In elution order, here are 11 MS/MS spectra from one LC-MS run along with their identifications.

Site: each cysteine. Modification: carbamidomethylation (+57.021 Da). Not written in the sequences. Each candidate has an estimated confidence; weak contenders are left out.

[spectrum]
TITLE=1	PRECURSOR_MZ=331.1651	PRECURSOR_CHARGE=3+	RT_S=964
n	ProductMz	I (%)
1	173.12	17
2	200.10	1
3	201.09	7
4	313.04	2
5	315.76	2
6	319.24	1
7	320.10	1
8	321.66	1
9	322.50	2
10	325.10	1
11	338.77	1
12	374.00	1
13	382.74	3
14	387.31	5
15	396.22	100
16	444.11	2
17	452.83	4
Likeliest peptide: SIDRDTER
Confidence: 90%
Precursor error: +0.4 ppm
Fragment assignments:
a2+ 173.12
b2+ 201.09
y6++ 396.22
y7++ 452.83

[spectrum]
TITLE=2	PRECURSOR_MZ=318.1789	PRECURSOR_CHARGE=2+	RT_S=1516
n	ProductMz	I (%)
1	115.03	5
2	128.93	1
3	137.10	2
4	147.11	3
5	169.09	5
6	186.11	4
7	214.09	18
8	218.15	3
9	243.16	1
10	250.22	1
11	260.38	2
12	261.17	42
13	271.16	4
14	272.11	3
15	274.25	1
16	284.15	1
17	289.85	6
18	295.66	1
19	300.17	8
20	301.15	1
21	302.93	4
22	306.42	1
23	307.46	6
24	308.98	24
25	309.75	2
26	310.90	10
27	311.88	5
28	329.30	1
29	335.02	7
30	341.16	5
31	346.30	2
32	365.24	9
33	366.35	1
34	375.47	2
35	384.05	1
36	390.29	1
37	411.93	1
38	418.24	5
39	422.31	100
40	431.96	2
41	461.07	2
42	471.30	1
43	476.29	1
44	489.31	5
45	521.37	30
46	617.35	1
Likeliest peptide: GGVGFAK
Confidence: 99%
Precursor error: -1.0 ppm
Fragment assignments:
b2+ 115.03
y1+ 147.11
a3+ 186.11
b3+ 214.09
y2+ 218.15
y5++ 261.17
b4+ 271.16
y6++ 289.85
precursor-H2O++ 308.98
y3+ 365.24
y3+ iso1 366.35
b5+ 418.24
y4+ 422.31
b6+ 489.31
y5+ 521.37

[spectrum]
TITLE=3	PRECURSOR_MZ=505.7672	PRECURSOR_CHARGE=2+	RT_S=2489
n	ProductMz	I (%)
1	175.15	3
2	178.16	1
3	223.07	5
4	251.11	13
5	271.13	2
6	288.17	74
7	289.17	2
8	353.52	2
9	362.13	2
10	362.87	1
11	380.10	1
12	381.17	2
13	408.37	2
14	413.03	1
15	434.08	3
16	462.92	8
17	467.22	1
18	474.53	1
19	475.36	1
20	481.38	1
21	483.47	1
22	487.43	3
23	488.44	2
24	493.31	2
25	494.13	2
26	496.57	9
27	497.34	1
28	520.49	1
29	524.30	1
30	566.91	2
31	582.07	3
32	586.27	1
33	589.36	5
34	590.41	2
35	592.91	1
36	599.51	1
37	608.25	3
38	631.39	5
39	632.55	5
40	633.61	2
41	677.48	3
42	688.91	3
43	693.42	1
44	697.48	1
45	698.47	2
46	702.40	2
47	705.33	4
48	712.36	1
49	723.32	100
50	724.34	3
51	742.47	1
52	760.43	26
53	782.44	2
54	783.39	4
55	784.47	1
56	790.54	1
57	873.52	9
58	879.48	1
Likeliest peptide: HLEEVDIR
Confidence: 99%
Precursor error: +0.6 ppm
Fragment assignments:
y1+ 175.15
a2+ 223.07
b2+ 251.11
y2-NH3+ 271.13
y2+ 288.17
precursor-H2O++ 496.57
b5+ 608.25
y5+ 631.39
b6-H2O+ 705.33
b6+ 723.32
b6+ iso1 724.34
y6+ 760.43
y7+ 873.52

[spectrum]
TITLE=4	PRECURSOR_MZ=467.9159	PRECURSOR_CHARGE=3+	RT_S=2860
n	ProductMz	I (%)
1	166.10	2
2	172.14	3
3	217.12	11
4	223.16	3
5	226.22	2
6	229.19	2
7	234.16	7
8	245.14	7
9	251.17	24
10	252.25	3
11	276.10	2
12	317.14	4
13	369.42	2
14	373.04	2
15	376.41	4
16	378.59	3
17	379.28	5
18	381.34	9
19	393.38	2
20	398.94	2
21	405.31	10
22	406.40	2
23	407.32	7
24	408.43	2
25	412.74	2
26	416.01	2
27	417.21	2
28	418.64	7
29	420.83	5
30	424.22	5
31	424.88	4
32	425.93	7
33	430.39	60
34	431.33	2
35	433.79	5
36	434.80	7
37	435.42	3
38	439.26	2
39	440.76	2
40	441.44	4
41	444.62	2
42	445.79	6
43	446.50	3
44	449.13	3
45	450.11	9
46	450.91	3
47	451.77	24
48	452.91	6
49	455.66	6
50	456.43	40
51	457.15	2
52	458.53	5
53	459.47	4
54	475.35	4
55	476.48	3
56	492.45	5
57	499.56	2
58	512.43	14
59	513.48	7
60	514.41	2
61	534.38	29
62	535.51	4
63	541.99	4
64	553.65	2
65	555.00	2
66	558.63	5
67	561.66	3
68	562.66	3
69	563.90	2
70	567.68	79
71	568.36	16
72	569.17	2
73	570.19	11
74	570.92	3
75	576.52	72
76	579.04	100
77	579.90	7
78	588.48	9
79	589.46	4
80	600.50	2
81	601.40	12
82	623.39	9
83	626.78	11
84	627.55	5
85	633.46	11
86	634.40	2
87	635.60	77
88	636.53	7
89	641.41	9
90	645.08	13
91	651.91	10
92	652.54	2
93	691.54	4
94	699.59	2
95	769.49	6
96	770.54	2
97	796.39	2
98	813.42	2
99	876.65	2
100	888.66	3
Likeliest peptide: LHQFDKVEMVR
Confidence: 99%
Precursor error: +1.7 ppm
Fragment assignments:
b2+ 251.17
b3+ 379.28
y6++ 381.34
y3+ 405.31
y3+ iso1 406.40
y10+++ 430.39
y8++ 512.43
y4+ 534.38
y4+ iso1 535.51
y9++ 576.52
b5-H2O+ 623.39
y5+ 633.46
y5+ iso1 634.40
b5+ 641.41
y10++ 645.08
b6+ 769.49
b6+ iso1 770.54

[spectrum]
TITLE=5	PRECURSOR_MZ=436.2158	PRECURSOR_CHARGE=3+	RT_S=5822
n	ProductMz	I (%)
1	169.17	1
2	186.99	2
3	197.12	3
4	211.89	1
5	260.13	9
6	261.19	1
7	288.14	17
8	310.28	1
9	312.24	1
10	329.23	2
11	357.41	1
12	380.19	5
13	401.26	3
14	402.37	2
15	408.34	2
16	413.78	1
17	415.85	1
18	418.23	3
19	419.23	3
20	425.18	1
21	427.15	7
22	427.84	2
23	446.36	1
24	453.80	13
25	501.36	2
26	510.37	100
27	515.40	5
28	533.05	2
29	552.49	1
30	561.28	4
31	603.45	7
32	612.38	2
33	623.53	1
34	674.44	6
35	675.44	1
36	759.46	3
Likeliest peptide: TWLFFGDQHR
Confidence: 99%
Precursor error: +0.1 ppm
Fragment assignments:
a2+ 260.13
b2+ 288.14
y6++ 380.19
b3+ 401.26
y7++ 453.80
y8++ 510.37
y9++ 603.45
y6+ 759.46

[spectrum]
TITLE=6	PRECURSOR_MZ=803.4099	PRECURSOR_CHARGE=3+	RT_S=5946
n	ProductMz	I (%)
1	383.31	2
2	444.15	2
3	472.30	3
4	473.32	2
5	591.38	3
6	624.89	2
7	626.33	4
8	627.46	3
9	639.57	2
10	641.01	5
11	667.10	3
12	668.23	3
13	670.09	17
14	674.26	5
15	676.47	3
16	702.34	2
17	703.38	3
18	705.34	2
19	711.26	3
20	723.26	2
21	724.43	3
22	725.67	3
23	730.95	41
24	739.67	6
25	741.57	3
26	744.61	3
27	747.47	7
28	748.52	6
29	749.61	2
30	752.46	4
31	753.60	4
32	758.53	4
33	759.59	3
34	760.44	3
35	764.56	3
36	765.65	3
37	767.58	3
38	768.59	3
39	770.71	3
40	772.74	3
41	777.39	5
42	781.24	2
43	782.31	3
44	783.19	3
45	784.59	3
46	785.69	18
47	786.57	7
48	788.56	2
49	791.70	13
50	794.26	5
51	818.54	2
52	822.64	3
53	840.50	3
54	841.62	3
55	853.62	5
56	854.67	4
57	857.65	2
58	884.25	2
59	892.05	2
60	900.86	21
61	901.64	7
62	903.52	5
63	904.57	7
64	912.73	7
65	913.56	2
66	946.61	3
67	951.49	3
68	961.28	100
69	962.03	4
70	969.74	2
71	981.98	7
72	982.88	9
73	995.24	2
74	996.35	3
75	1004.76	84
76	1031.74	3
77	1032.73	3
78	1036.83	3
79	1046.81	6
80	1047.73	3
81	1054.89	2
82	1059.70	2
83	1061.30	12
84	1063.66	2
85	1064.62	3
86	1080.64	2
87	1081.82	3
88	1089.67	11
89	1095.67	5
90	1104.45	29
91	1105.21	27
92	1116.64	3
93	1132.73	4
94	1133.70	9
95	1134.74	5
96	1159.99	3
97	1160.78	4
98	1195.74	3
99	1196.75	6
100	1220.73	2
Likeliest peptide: VTSISPGMVDTAITAAYNPTDRK
Confidence: 90%
Precursor error: +1.1 ppm
Fragment assignments:
y19+++ 670.09
y21-H2O+++ 730.95
y18++ 961.28
y19++ 1004.76
y20++ 1061.30
y21++ 1104.45

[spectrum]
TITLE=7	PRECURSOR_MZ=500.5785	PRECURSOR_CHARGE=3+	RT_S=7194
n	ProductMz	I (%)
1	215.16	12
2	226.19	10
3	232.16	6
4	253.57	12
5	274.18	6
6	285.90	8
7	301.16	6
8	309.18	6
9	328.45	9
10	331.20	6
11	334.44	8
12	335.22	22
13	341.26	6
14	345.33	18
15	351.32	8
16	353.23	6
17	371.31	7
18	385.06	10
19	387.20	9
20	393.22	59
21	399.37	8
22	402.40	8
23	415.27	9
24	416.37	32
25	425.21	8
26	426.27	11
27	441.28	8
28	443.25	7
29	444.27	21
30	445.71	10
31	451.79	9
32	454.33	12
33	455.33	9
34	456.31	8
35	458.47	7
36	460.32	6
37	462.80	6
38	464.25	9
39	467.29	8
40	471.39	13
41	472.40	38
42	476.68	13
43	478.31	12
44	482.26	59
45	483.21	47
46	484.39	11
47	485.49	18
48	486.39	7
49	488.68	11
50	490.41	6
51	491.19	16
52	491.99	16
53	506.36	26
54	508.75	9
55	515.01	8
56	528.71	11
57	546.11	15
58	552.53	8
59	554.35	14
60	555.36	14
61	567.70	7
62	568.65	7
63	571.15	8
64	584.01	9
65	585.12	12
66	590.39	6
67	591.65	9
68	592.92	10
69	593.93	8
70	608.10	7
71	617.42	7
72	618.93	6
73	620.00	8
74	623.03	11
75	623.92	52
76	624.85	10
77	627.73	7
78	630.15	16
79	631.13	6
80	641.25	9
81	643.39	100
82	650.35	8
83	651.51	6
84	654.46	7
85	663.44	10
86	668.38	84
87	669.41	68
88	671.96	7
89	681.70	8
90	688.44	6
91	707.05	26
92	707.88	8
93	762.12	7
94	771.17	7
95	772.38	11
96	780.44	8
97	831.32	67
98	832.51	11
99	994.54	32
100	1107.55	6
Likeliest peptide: VDPDQLYYLMSR
Confidence: 99%
Precursor error: +0.7 ppm
Fragment assignments:
b2+ 215.16
y3+ 393.22
b7++ 416.37
y4+ 506.36
b9++ 554.35
b10++ 620.00
y10++ 643.39
b6-H2O+ 650.35
b11++ 663.44
b6+ 668.38
y5+ 669.41
b7+ 831.32
b8+ 994.54
b9+ 1107.55

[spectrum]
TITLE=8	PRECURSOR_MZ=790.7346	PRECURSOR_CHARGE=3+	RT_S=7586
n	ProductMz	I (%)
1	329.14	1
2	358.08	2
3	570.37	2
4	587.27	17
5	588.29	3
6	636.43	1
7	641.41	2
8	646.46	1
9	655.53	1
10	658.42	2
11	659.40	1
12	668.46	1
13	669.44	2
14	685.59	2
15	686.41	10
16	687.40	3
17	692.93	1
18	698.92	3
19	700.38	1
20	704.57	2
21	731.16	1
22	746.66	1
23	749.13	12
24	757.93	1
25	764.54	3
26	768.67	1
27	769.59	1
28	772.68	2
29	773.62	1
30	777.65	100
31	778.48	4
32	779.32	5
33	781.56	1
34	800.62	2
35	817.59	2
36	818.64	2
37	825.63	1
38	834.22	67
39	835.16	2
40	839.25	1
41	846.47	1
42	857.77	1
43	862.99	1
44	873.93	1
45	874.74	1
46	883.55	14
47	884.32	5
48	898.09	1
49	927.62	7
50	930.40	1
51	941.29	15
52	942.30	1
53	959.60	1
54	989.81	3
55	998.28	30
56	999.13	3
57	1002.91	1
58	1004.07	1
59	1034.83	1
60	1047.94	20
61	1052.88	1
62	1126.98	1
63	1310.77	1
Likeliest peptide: EFVNDVLGPQDDITKFEYLK
Confidence: 99%
Precursor error: +1.2 ppm
Fragment assignments:
b5-H2O+ 587.27
b6-H2O+ 686.41
b6-H2O+ iso1 687.40
y18+++ 698.92
y12++ 749.13
y13++ 777.65
b7+ 817.59
y14++ 834.22
y15++ 883.55
y16++ 941.29
y17++ 998.28
y18++ 1047.94

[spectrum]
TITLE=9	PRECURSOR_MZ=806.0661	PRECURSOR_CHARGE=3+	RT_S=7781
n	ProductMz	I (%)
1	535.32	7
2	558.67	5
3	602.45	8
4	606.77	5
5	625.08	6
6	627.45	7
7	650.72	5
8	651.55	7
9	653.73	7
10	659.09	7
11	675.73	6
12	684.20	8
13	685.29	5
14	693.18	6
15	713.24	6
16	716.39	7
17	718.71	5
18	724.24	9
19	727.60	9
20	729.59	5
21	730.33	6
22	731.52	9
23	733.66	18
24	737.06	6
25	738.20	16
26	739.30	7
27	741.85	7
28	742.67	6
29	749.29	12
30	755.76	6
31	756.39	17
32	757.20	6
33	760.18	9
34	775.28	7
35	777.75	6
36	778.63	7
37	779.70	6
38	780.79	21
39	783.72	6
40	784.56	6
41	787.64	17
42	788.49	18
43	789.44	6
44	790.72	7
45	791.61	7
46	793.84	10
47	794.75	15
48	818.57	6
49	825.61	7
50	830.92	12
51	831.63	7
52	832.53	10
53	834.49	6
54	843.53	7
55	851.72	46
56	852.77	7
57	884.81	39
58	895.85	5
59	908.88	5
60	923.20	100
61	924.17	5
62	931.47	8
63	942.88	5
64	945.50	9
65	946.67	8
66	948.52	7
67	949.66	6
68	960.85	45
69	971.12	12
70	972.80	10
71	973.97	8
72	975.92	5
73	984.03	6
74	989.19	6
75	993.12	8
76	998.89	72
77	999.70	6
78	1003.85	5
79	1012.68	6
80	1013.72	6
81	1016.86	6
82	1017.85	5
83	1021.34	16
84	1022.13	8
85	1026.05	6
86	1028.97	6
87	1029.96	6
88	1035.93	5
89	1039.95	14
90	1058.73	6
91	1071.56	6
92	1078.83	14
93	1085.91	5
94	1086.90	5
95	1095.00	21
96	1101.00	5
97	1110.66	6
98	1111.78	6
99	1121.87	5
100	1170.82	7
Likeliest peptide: LSPEEAESPGITMEITEELVNK
Confidence: 90%
Precursor error: +1.6 ppm
Fragment assignments:
y5+ 602.45
b6+ 627.45
b14-H2O++ 727.60
y6+ 731.52
b7+ 756.39
b7+ iso1 757.20
y14++ 787.64
y15++ 830.92
y7+ 832.53
y8+ 945.50
b18++ 972.80
b20++ 1078.83
b11+ 1110.66

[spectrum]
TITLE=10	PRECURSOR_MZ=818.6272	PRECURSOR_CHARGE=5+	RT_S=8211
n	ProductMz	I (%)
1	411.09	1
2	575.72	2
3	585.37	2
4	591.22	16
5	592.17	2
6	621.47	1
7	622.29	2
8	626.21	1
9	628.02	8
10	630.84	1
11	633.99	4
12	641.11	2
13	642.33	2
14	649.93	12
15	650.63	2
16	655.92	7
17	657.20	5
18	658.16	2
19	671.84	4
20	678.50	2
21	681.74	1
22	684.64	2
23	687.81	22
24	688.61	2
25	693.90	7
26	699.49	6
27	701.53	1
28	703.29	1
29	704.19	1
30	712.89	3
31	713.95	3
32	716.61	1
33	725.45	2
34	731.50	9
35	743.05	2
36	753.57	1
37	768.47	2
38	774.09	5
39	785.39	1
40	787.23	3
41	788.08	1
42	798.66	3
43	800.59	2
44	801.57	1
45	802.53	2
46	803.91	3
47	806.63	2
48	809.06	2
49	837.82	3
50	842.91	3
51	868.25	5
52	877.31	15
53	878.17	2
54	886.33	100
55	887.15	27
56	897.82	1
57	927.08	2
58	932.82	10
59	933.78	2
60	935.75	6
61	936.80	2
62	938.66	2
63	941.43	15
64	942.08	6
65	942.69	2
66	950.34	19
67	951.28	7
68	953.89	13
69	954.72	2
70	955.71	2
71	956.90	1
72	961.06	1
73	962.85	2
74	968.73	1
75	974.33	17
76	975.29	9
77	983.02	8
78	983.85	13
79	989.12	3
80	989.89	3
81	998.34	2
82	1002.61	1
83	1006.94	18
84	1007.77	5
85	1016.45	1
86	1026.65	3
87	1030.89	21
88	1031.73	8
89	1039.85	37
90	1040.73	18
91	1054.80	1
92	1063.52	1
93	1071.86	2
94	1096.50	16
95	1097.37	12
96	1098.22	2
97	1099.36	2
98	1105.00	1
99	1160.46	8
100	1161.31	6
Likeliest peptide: YGHILNEFFEQKVEETLIQPTFIYGHPTEISPLAK
Confidence: 90%
Precursor error: +1.5 ppm
Fragment assignments:
y16++ 886.33
b15++ 932.82
y17++ 950.34
b8+ 974.33
b8+ iso1 975.29
b16++ 983.02
y18++ 1006.94
b17++ 1039.85
b18++ 1096.50
b19++ 1160.46

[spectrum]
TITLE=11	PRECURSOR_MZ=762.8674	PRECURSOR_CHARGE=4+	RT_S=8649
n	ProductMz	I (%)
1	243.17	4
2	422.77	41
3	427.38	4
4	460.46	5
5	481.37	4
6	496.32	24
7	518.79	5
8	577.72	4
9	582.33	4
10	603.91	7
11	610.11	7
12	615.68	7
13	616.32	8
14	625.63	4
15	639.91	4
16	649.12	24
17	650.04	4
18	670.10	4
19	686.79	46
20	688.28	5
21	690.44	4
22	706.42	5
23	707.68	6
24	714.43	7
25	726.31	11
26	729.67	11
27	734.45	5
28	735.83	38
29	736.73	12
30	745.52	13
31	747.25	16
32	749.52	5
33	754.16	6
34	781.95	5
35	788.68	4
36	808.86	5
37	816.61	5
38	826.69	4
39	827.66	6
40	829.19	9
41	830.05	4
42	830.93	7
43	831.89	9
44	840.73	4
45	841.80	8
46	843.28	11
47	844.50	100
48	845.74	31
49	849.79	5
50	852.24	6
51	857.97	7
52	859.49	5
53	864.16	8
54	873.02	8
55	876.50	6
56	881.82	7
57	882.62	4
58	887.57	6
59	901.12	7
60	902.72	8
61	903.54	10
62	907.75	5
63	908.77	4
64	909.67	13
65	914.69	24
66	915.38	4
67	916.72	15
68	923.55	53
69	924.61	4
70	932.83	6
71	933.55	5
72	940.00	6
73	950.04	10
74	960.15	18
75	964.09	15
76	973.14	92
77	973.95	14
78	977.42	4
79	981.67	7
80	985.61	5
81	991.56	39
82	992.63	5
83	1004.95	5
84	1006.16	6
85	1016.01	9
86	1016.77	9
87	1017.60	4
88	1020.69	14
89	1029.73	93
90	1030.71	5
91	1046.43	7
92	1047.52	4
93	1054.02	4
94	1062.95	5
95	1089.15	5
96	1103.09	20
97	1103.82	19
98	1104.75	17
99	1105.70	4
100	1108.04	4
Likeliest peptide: IEESDMYLHPDLDTWVIFPWTAGQGK
Confidence: 99%
Precursor error: +1.0 ppm
Fragment assignments:
b2+ 243.17
y8++ 422.77
y9++ 496.32
y7+ 747.25
y8+ 844.50
b15-H2O++ 914.69
b15++ 923.55
b16-H2O++ 964.09
b16++ 973.14
y9+ 991.56
y9+ iso1 992.63
b17-H2O++ 1020.69
b17++ 1029.73
b18++ 1103.09

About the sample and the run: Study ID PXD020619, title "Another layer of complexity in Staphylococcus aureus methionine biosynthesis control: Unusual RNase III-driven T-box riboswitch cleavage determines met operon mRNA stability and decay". Sample from Staphylococcus aureus subsp. aureus str. Newman. The study examines how a T-box riboswitch and RNase III/RNase J-mediated RNA decay control the methionine biosynthesis operon metICFE-mdh in Staphylococcus aureus. For proteomics, bacteria grown in chemically defined medium without methionine were given methionine and sampled over time, both for label-free protein quantification and for protein half-life determination by a SILAC-style heavy/light arginine and lysine medium switch. Protease: trypsin. These are CID spectra. Expect fragment mass errors of up to 0.5 m/z.